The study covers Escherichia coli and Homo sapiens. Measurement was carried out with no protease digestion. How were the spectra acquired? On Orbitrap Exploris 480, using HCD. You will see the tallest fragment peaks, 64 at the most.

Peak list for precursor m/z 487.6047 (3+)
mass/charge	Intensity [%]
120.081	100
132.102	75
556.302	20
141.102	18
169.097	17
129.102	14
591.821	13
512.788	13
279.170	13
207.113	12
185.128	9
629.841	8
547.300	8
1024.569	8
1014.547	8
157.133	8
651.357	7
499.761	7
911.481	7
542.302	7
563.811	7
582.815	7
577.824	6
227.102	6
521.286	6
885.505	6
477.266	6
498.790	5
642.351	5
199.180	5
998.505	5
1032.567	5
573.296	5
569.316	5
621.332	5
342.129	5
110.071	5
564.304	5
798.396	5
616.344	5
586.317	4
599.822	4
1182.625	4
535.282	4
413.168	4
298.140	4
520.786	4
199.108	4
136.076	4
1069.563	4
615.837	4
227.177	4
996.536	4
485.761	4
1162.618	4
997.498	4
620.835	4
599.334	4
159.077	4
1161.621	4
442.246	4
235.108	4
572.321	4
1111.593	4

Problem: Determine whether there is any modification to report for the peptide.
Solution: None.

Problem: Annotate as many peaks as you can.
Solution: y1 +I = 132.102; y2 +F = 279.170; b2 +AP = 169.097; b3 +E = 298.140; b4 +D = 413.168; b7 +KKE = 798.396; b8 +I = 911.481; b9 +L = 1024.569; b9²⁺ = 512.788; b11²⁺ +AS = 591.821; b11-H2O²⁺ = 582.815; a2 = 141.102; LA-CO internal = 157.133; AS internal = 159.077; LA internal = 185.128; PE-CO internal = 199.108; IL-CO internal = 199.180; SF-CO internal = 207.113; PE internal = 227.102; IL internal = 227.177; SF internal = 235.108; PED internal = 342.129; imm. F = 120.081

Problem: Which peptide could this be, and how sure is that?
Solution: APEDKKEILASFI
Reliability: 95%

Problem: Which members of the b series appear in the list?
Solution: b2, b3, b4, b7, b8, b9 and b11.

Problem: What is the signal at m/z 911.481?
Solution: Peak m/z 911.481 -> b8: the first 8 residues (APEDKKEI), charge 1+.

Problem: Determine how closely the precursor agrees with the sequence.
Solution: By calculation the m/z is 487.6047, which means an error of 0.0 ppm.